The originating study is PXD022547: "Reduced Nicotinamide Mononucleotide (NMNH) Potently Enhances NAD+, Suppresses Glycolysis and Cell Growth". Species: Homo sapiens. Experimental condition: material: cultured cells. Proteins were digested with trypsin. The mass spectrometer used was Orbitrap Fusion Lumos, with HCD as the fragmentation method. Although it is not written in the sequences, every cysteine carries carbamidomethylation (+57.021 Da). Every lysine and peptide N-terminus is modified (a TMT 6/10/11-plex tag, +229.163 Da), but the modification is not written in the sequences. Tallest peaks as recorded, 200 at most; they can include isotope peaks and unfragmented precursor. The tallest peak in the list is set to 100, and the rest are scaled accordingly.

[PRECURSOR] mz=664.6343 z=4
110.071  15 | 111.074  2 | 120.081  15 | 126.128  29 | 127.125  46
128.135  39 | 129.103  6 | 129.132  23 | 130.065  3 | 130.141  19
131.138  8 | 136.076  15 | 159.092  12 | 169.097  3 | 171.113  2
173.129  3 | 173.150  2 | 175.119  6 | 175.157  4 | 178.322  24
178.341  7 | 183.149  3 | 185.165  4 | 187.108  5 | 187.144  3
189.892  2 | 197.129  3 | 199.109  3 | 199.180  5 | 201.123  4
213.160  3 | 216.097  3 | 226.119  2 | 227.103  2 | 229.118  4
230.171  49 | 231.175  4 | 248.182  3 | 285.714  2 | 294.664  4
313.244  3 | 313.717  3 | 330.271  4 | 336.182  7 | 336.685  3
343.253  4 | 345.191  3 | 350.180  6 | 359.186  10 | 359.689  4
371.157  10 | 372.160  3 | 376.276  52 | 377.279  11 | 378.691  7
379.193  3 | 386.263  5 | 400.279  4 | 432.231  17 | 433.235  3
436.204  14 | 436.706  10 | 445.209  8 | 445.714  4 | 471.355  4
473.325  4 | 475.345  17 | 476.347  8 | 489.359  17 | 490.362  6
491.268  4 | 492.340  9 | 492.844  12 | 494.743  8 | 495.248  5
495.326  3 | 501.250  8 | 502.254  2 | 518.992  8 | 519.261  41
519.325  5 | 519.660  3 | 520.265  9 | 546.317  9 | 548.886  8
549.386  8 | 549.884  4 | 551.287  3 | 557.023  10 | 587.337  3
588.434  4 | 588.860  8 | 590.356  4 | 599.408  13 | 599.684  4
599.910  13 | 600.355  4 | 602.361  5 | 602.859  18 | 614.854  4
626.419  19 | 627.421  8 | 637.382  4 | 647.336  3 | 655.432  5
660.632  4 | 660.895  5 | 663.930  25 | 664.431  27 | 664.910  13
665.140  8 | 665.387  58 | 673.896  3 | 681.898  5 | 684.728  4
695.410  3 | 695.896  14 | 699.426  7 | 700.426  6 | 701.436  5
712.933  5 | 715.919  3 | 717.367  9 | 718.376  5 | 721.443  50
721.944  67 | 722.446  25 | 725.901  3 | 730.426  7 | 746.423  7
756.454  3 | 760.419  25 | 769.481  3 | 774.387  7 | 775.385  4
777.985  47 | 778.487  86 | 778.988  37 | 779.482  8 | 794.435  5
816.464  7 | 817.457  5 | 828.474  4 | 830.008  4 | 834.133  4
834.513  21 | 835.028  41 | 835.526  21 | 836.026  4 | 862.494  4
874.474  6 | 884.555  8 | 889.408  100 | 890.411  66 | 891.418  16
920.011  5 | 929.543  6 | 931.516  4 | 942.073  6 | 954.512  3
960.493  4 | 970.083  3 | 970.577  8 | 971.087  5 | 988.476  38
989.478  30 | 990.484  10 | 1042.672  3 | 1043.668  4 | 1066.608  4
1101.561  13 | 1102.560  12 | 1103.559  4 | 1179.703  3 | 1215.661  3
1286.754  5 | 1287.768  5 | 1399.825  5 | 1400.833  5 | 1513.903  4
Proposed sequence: SDSPTGDVLLDETLKHIK
Estimated probability: 0.99
Elemental formula: C109[13C]12H202N25[15N]3O37 | Calculated monoisotopic mass: 2654.5099 Da | Error: -0.7 ppm | Explained intensity: 58% | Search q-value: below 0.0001 | Protein match: Golgi phosphoprotein 3-like (GOLPH3L, Q9H4A5) | Residues: 110-127 | Precursor neutral mass: 2654.508 Da | Order not fixed by the main ion series: S1-D2, P4-T5, D11-E12
Assignments:
* 376.276 = y1
* 489.359 = y2
* 626.419 = y3
* 313.717 = y3^2
* 492.340 = y4^2
* 548.886 = y5^2
* 599.408 = y6^2
* 721.443 = y8^2
* 777.985 = y9^2
* 518.992 = y9^3
* 970.083 = y13^2
* 432.231 = b2
* 519.261 = b3
* 717.367 = b5
* 774.387 = b6
* 889.408 = b7
* 988.476 = b8
* 1101.561 = b9
* 712.933 = y8-17^2
* 769.481 = y9-17^2
* 501.250 = b3-18
* 491.268 = a3
* 371.157 = PTGD internal
* 701.436 = ETLK internal
* 110.071 = immonium H
* 230.171 = whole tag
* 126.128 = tag reporter
* 127.125 = tag reporter
* 128.135 = tag reporter
* 129.132 = tag reporter
* 130.141 = tag reporter
* 131.138 = tag reporter
* 111.074 = immonium H iso1
* 231.175 = whole tag iso1
* 372.160 = PTGD internal iso1
* 377.279 = y1 iso1
* 433.235 = b2 iso1
* 490.362 = y2 iso1
* 502.254 = b3-18 iso1
* 519.325 = y9^3 iso1
* 519.660 = y9^3 iso2
* 520.265 = b3 iso1
* 549.386 = y5^2 iso1
* 549.884 = y5^2 iso2
* 599.910 = y6^2 iso1
* 627.421 = y3 iso1
* 718.376 = b5 iso1
* 721.944 = y8^2 iso1
* 722.446 = y8^2 iso2
* 775.385 = b6 iso1
* 778.487 = y9^2 iso1
* 778.988 = y9^2 iso2
* 890.411 = b7 iso1
* 891.418 = b7 iso2
* 970.577 = y13^2 iso1
* 971.087 = y13^2 iso2
* 989.478 = b8 iso1
* 990.484 = b8 iso2
* 1102.560 = b9 iso1
* 1103.559 = b9 iso2